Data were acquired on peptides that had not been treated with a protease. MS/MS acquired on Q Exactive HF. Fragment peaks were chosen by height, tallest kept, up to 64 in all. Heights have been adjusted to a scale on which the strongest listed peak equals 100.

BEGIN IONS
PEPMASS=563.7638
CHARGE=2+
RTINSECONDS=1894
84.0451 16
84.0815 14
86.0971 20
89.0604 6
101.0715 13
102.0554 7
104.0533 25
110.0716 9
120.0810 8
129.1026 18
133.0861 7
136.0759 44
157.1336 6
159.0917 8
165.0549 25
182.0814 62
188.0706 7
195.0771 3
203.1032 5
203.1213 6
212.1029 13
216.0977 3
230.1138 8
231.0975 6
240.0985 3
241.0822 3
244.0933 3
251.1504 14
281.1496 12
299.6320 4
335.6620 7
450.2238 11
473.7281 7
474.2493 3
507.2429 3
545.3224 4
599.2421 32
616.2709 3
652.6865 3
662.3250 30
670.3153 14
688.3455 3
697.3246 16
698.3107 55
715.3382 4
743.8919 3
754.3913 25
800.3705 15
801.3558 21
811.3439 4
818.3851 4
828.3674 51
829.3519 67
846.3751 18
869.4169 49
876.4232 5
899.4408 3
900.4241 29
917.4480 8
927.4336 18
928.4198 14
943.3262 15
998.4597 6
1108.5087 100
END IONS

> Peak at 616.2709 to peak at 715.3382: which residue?
Measured gap 99.0673 versus residue mass 99.0684: a match to valine (V).

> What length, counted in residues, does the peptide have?
A total of 9 residues.

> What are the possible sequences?
  QEDSRVMVY (prob. 99%)

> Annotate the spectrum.
b7-NH3 829.3519, y1 182.0814, b6-NH3 698.3107, b7-H2O 828.3674, y7 869.4169, imm. Y 136.0759, b5-NH3 599.2421, imm. M 104.0533, y6 754.3913, b8-H2O 927.4336, b7 846.3751, b6-H2O 697.3246, imm. E-H2O 84.0451, b8-NH3 928.4198, a1 101.0715, y2 281.1496, a2 230.1138, imm. E 102.0554, y8 998.4597, a7 818.3851, b6 715.3382, b5-H2O++ 299.6320, b2-H2O 240.0985, b2-NH3 241.0822, b5 616.2709, int(SRVM) 474.2493

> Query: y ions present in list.
y1, y2, y6, y7 and y8.

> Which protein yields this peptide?
Gamma-secretase subunit APH-1A (APH1A, Q96BI3), residues 248 to 256.